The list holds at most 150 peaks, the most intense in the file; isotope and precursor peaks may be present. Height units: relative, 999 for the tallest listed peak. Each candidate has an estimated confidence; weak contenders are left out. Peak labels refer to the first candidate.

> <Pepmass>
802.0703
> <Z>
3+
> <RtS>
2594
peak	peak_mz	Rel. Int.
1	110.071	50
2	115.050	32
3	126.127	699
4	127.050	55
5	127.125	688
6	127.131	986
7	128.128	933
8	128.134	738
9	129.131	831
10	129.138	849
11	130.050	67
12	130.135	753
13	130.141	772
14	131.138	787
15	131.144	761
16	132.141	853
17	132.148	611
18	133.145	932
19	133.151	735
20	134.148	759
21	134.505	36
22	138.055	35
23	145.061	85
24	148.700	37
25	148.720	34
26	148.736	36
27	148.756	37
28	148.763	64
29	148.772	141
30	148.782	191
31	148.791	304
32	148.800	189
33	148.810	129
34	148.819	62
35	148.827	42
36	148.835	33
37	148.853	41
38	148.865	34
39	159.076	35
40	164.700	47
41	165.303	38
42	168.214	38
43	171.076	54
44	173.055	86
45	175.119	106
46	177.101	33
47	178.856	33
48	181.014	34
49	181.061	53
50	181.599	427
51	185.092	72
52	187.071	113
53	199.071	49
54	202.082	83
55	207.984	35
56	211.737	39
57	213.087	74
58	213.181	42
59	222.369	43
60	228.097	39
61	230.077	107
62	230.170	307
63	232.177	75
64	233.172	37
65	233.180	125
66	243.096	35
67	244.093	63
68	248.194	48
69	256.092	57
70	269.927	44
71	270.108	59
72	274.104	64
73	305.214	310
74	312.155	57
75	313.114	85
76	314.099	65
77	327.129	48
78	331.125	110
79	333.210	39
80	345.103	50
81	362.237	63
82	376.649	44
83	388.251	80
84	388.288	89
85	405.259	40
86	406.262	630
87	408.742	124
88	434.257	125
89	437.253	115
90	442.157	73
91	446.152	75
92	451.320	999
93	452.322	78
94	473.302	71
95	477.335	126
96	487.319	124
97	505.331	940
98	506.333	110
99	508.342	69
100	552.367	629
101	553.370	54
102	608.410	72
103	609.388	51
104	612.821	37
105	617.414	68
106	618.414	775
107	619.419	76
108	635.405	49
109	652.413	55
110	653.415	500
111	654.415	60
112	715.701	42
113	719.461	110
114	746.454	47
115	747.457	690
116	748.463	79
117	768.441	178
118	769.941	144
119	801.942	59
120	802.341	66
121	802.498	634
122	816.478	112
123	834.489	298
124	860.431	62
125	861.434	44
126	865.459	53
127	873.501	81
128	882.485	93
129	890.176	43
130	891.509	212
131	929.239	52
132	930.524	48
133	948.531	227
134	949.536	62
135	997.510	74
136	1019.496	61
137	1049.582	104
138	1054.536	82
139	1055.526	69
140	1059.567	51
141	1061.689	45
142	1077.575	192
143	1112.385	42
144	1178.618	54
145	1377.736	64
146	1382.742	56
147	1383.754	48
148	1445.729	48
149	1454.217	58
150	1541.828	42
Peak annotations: 451.320 -> y1 +K(tmtpro), 552.367 -> y2 +T, 653.415 -> y3 +T, 768.441 -> y4 +D, 882.485 -> y5 +N, 997.510 -> y6 +D, 1054.536 -> y7 +G, 406.262 -> b1 +(tmtpro)-T, 505.331 -> b2 +V, 618.414 -> b3 +L, 747.457 -> b4 +E, 834.489 -> b5 +S, 891.509 -> b6 +G, 948.531 -> b7 +G, 1077.575 -> b8 +E, 1178.618 -> b9 +T, 635.405 -> y3-H2O, 865.459 -> y5-NH3, 487.319 -> b2-H2O, 816.478 -> b5-H2O, 873.501 -> b6-H2O, 930.524 -> b7-H2O, 1059.567 -> b8-H2O, 477.335 -> a2, 719.461 -> a4, 1049.582 -> a8, 115.050 -> int GG, 127.050 -> int SG-H2O, 145.061 -> int SG, 159.076 -> int TG, 173.055 -> int GD, 187.071 -> int GE, 202.082 -> int SGG, 230.077 -> int DN, 244.093 -> int GGE, 256.092 -> int ESG-H2O, 274.104 -> int ESG, 313.114 -> int NDT-H2O, 331.125 -> int NDT, 345.103 -> int DND, 446.152 -> int DNDT, 305.214 -> cleaved tag, 126.127 -> reporter ion, 127.125 -> reporter ion, 127.131 -> reporter ion, 128.128 -> reporter ion, 128.134 -> reporter ion, 129.131 -> reporter ion, 129.138 -> reporter ion, 130.135 -> reporter ion, 130.141 -> reporter ion, 131.138 -> reporter ion, 131.144 -> reporter ion, 132.141 -> reporter ion, 132.148 -> reporter ion, 133.145 -> reporter ion, 133.151 -> reporter ion, 134.148 -> reporter ion, 452.322 -> y1+i, 506.333 -> b2+i, 553.370 -> y2+i, 619.419 -> b3+i, 654.415 -> y3+i, 748.463 -> b4+i, 949.536 -> b7+i, 1055.526 -> y7+i
Candidate sequences:
1. (tmtpro)-TVLESGGETGDGDNDTTK(tmtpro) [99%]
Calculated monoisotopic mass: 2403.1898 Da | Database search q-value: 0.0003 | Protein: H/ACA ribonucleoprotein complex subunit DKC1 (Dkc1, Q9ESX5) | Protein's organism: Mus musculus | Order not fixed by the main ion series: G10-D11

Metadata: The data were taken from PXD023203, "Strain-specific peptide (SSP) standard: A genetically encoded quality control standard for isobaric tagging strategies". Material from Mus musculus was analysed. Conditions of this sample: material: liver; mixed channels: liver from 8 mouse strains (129S1/SvImJ, A/J, C57BL/6J, CAST/EiJ, NOD/ShiLtJ, NZO/HlLtJ, PWK/PhJ, WSB/EiJ). Digestion of the proteins employed trypsin. Spectra were recorded on Orbitrap Eclipse using HCD fragmentation.